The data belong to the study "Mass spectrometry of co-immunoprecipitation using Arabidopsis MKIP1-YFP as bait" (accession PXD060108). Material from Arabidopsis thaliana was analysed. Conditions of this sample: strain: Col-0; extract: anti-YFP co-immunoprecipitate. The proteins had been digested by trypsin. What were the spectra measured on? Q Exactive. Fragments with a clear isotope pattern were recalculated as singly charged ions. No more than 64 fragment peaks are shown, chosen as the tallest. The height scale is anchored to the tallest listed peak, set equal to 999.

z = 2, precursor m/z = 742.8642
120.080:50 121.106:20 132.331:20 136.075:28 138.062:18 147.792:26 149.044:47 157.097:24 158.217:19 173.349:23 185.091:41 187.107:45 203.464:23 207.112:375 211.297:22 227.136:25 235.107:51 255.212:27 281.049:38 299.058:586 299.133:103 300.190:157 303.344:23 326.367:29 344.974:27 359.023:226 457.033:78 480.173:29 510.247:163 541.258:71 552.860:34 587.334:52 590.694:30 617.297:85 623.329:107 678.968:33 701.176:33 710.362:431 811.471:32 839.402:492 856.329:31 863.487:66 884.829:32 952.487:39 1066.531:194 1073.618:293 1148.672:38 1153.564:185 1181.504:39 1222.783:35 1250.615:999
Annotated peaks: 510.247 = y4; 623.329 = y5; 710.362 = y6; 839.402 = y7; 952.487 = y8; 1066.531 = y9; 1153.564 = y10; 1250.615 = y11; 235.107 = b2; 617.297 = y11-NH3++; 207.112 = a2; 157.097 = PS-CO internal; 185.091 = PS internal; 299.133 = PSN internal; 541.258 = PSNLE internal; 120.080 = imm F
Call: SFPSNLESIMFGR [99%]
Mods: none; Elemental formula: C66H101N17O20S; Theoretical neutral mass: 1483.7129 Da; Precursor mass error: +0.6 ppm; Bonds covered: 8 of 12; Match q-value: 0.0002; Order taken from the database: S1-F2, M10-R13